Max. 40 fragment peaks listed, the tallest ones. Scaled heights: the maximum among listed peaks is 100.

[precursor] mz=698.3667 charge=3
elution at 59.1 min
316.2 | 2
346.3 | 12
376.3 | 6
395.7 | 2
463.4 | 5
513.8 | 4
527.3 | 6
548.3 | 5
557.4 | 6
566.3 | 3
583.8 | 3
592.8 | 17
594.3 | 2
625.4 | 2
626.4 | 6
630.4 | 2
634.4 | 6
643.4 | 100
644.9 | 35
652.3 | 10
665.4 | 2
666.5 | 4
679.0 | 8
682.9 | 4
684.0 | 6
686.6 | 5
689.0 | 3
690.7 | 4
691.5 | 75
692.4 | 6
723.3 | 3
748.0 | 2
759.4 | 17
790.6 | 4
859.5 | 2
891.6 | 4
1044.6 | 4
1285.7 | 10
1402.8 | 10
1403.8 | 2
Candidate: (+229.16)-AAEEEPSTSATVPMSK(+229.16) (99%)
Calculated monoisotopic mass: 2092.0764 Da; Share of listed intensity explained: 74%; Bond coverage: 10 of 15; From protein: RING-type E3 ubiquitin-protein ligase PPIL2 (PPIL2, Q13356); Position in protein: 492-507; Protein's organism: Homo sapiens; Measured neutral mass: 2092.078 Da; Order not shown by the fragments: A1-E4, P6-T8
Annotation:
mz,ion
376.3,y1
463.4,y2
594.3,y3
691.5,y4
346.3,y4^2
790.6,y5
395.7,y5^2
891.6,y6
630.4,b4
759.4,b5
1044.6,b8
566.3,b9^2
652.3,b11^2
1402.8,b12
859.5,b15^2
513.8,b8-H2O^2
557.4,b9-H2O^2
592.8,b10-H2O^2
1285.7,b11-H2O
643.4,b11-H2O^2
692.4,y4+i
1403.8,b12+i

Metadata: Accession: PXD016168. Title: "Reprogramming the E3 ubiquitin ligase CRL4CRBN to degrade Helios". Sampled organism(s): Homo sapiens. Sample details: run type: fraction series; strain: Jurkat; material: cells; health: T-cell acute lymphoblastic leukemia cell line; time: 4 hours; tmt channels: vehicle (DMSO) x3, ALV1 1 µM, ALV2 1 µM; fraction: 12. Proteolysis: trypsin. These are CID spectra acquired on Orbitrap Fusion Lumos. MS2 resolution: low (0.5 m/z tolerance).